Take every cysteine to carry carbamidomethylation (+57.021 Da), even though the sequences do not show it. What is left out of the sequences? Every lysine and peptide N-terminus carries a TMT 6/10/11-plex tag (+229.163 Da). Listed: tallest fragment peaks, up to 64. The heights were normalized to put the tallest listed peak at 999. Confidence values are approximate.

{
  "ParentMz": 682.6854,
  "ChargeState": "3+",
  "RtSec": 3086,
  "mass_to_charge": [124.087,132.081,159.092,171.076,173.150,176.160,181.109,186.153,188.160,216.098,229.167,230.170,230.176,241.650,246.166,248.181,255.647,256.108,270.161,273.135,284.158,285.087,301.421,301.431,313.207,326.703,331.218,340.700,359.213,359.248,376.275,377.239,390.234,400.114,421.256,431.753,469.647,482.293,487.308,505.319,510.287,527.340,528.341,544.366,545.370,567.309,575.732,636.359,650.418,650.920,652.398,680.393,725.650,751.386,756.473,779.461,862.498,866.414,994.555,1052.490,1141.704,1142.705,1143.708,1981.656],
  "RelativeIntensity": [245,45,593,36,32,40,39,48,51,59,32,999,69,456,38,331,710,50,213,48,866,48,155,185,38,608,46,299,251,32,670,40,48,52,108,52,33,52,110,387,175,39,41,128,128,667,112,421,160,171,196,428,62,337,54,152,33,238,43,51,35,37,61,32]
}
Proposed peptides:
1) EHGIITNWDDMEK, 99%
Modified residues: only the fixed ones
Chemical formula: C84[13C]8H142N20[15N]2O28S
Theoretical neutral mass: 2045.0294 Da
Precursor error: +2.4 ppm
Matched intensity: 38%
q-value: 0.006
Neutral mass: 2045.034 Da
Termini: one end was not made by the enzyme
Stretches of unproven order: H2-I5, T6-N7
Fragment ions: cleaved tag 230.170 | y1 376.275 | Imm-W 159.092 | y3 636.359 | y2 505.319 | y4 751.386 | b1 359.213 | y5 866.414 | b5 779.461 | y2-H2O 487.308 | internal-HGII 421.256 | b6-H2O++ 431.753 | y6 1052.490 | b5++ 390.234 | a1 331.218 | b7 994.555 | b6-H2O 862.498 | y1-NH3 359.248

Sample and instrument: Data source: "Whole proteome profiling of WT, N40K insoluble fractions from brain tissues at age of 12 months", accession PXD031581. Taxonomy: Mus musculus. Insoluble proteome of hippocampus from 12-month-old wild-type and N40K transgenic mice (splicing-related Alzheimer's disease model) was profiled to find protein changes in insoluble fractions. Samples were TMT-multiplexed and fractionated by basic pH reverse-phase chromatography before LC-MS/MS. Conditions of this sample: run type: fraction series; material: hippocampus; time: 12 months of age; extract: RIPA-insoluble fraction (8 M urea, 2% SDS); tmt mix: wild type and N40K transgenic; fraction: 34. enzyme=trypsin. Instrument: Q Exactive HF (fragmentation by HCD).